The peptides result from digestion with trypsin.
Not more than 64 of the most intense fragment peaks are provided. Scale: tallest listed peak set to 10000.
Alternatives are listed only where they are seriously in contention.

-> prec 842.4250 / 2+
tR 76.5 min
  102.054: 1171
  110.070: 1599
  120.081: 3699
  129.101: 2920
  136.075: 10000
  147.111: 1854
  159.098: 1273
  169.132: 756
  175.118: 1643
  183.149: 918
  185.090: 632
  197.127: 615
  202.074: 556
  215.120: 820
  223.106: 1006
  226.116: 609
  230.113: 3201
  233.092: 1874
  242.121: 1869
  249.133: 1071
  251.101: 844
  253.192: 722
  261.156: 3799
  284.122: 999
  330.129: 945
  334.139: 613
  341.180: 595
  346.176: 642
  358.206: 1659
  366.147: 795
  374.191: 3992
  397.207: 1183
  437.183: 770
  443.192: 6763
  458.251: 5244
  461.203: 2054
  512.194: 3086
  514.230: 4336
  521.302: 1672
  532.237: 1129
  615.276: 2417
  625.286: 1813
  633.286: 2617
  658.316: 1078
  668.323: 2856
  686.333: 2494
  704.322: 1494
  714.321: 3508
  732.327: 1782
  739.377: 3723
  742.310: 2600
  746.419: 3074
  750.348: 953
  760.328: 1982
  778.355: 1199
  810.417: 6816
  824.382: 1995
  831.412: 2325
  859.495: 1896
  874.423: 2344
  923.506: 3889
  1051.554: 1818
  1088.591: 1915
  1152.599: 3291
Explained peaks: y1 (147.111); y2 (261.156); y4 (521.302); y6 (739.377); y7 (810.417); y8 (923.506); y9 (1051.554); y10 (1152.599); b4 (461.203); b5 (532.237); b6 (633.286); b8 (874.423); y1-H2O (129.101); y7-CH4SO (746.419); y7-NH3^2 (397.207); y8-CH4SO (859.495); b4-H2O (443.192); b5-H2O (514.230); b6-H2O (615.276); a3 (346.176); int YS-CO (223.106); int TQ (230.113); int YS-H2O (233.092); int YS (251.101); int AM[Oxidation]F (366.147); int AAM[Oxidation]F (437.183); Imm-F (120.081); Imm-Y (136.075)
Shortlist:
- [Gln->pyro-Glu]-QVYSATQLAAM[Oxidation]FINK - 99%
Chemical formula: C76H118N18O23S
Mass error: +1.0 ppm
Share of listed intensity explained: 58%
Backbone bonds with an ion: 9 of 14
Neutral mass: 1682.835 Da
Order not shown by the fragments: Q1-S4, A10-M11, F12-I13